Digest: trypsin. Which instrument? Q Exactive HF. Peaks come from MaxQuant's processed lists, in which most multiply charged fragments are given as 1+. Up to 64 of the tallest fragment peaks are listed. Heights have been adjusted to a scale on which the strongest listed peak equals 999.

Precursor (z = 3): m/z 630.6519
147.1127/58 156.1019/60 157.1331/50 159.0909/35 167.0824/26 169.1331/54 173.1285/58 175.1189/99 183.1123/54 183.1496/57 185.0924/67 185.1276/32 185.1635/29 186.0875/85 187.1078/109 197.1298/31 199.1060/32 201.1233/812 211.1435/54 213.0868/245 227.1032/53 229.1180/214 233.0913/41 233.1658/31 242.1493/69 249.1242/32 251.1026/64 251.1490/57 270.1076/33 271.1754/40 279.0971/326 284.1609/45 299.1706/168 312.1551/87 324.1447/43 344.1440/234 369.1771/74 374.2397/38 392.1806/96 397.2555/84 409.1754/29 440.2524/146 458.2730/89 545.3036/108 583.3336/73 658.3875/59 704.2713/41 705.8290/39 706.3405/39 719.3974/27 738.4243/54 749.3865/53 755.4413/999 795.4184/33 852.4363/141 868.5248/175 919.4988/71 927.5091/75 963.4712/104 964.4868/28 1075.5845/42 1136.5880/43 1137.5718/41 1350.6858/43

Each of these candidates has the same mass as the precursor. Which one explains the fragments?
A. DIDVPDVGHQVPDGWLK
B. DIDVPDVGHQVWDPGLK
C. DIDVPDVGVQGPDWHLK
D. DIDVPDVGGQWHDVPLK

The peptide is DIDVPDVGVQGPDWHLK (C). Series b and y, matched ions: 5 for A, 5 for B, 9 for C and 5 for D.

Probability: 0.99
Assignments: y1 +K at 147.11, y3 +HL at 397.26, y4 +W at 583.33, y6 +PD at 795.42, y7 +G at 852.44, y10 +GVQ at 1136.59, y12 +DV at 1350.69, b2 +DI at 229.12, b3 +D at 344.14, y8-NH3 at 963.47, a2 at 201.12, GPD internal at 270.11, DVP internal at 312.16, PDVG internal at 369.18, immonium W at 159.09